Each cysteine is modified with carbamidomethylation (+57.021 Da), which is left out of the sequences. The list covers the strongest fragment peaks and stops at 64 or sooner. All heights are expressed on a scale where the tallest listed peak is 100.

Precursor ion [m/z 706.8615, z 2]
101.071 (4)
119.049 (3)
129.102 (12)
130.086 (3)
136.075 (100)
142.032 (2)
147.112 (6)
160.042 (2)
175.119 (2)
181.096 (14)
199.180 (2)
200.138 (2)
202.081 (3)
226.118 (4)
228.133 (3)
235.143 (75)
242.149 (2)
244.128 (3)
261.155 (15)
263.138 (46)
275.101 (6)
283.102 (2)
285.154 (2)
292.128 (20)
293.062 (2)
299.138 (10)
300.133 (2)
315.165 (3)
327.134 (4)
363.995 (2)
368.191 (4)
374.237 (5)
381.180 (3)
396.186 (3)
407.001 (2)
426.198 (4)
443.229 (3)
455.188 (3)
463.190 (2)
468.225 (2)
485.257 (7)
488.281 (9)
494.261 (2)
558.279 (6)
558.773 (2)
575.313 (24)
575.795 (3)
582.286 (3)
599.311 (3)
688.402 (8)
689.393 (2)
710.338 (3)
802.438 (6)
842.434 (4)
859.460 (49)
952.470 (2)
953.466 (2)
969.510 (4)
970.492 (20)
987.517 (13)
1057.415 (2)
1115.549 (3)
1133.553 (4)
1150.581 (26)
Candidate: VYYQGNISNLNK (99%)
Modified residues: none | Molecular formula: C63H97N17O20 | Monoisotopic mass: 1411.7096 Da | Bonds covered: 10 of 11 | Species: Dictyostelium discoideum | Measured neutral mass: 1411.708 Da | Order taken from the database: V1-Y2
What each peak is: 147.112 [y1], 261.155 [y2], 374.237 [y3], 488.281 [y4], 575.313 [y5], 688.402 [y6], 802.438 [y7], 859.460 [y8], 987.517 [y9], 494.261 [y9²⁺], 1150.581 [y10], 575.795 [y10²⁺], 263.138 [b2], 426.198 [b3], 129.102 [y1-H2O], 130.086 [y1-NH3], 244.128 [y2-NH3], 842.434 [y8-NH3], 969.510 [y9-H2O], 970.492 [y9-NH3], 485.257 [y9-H2O²⁺], 1133.553 [y10-NH3], 235.143 [a2], 200.138 [internal NI-CO], 202.081 [internal SN], 228.133 [internal NI], 285.154 [internal GNI], 292.128 [internal YQ], 299.138 [internal YY-CO], 315.165 [internal NIS], 327.134 [internal YY], 455.188 [internal YYQ], 463.190 [internal YQGN], 101.071 [immonium Q], 136.075 [immonium Y]

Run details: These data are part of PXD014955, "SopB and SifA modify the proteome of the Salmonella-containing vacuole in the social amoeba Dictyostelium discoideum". Species listed for the study: Dictyostelium discoideum and Salmonella enterica subsp. enterica serovar Typhimurium str. 14028S. Experimental condition: fraction: gel slice 6. Protease used: trypsin. The fragmentation method was HCD, and the measurements were made on Q Exactive.